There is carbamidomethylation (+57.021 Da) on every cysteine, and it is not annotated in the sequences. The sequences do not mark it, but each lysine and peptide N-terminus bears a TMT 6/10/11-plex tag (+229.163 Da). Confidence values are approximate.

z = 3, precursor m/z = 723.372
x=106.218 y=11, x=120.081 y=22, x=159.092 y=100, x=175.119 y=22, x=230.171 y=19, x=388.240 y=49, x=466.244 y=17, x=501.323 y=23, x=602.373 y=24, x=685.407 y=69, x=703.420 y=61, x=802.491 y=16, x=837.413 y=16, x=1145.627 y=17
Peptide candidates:
* SALTTVIDDWLEEYQR [very high]
Chemical formula: C94[13C]4H151N22[15N]O32 | Calculated mass: 2167.1000 Da | From protein: Cohesin subunit SA-3 isoform X1 (stag3, A0AC58H952) | Protein positions: 80-95 | Order not shown by the fragments: S1-A2, I7-D9, L11-E13, Y14-Q15
Fragment matches: 159.092 [immonium W], 175.119 [y1], 230.171 [tag ion], 388.240 [b2], 466.244 [y3], 501.323 [b3], 602.373 [b4], 685.407 [b5-H2O], 703.420 [b5], 802.491 [b6], 837.413 [y6], 1145.627 [b9]

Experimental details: Source organism: Danio rerio. Zebrafish were exposed for 21 days to the aromatase inhibitor fadrozole at 0, 0.1, 1 and 10 µg/L in a fish short-term reproduction assay to link aromatase inhibition with reproductive effects. Liver and gonad proteomes of each sex were quantified by TMT-6plex, with the dose groups and replicates pooled into one multiplexed run per tissue. Sample conditions: material: testis; time: 21 days exposure. Enzyme: trypsin. Data acquired on Q Exactive.